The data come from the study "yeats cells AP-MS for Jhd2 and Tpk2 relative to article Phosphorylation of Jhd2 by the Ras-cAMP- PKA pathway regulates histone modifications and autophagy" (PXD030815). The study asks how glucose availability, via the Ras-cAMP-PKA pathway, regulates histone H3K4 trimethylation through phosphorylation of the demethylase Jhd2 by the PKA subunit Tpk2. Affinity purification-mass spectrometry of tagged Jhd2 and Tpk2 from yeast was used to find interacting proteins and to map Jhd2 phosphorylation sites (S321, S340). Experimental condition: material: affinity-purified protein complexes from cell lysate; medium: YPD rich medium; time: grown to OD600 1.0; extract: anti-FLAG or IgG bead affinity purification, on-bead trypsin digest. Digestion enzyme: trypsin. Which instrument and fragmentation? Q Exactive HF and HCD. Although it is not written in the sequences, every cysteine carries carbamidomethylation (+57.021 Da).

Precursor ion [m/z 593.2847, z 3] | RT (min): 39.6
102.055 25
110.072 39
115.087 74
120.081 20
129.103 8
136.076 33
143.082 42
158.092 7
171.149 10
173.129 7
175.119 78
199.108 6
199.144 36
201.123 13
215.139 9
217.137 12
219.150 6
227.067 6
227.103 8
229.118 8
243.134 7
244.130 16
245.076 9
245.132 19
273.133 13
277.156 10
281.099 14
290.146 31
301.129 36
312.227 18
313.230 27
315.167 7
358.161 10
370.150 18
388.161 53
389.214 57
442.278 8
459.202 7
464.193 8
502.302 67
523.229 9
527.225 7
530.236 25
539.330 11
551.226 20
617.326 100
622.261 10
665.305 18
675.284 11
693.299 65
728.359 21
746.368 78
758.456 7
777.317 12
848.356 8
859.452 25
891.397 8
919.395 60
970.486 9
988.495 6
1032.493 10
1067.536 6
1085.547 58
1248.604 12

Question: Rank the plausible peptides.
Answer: AASYHYPEIEDLVDR
Estimated confidence: confident

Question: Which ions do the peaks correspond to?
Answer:
175.119 y1
290.146 y2
389.214 y3
502.302 y4
617.326 y5
746.368 y6
859.452 y7
988.495 y8
1085.547 y9
1248.604 y10
143.082 b2
530.236 b5
693.299 b6
919.395 b8
158.092 y1-NH3
728.359 y6-H2O
970.486 y8-H2O
1067.536 y9-H2O
675.284 b6-H2O
115.087 a2
665.305 a6
891.397 a8
199.108 internal-PE-CO
201.123 internal-DL-CO
215.139 internal-EI-CO
227.067 internal-ED-H2O
227.103 internal-PE
229.118 internal-DL
243.134 internal-EI
245.076 internal-ED
273.133 internal-YH-CO
301.129 internal-YH
358.161 internal-IED
370.150 internal-SYH-H2O
388.161 internal-SYH
459.202 internal-ASYH
464.193 internal-YHY
527.225 internal-HYPE
551.226 internal-SYHY
102.055 imm E
110.072 imm H
136.076 imm Y

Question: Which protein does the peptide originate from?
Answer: Large ribosomal subunit protein uL10 (RPP0, P05317), residues 252 to 266.

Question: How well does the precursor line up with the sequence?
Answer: Theoretical m/z = 593.2846, thus error = +0.2 ppm.

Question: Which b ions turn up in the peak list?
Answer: b2, b5, b6 and b8.

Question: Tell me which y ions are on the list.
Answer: y1, y2, y3, y4, y5, y6, y7, y8, y9 and y10.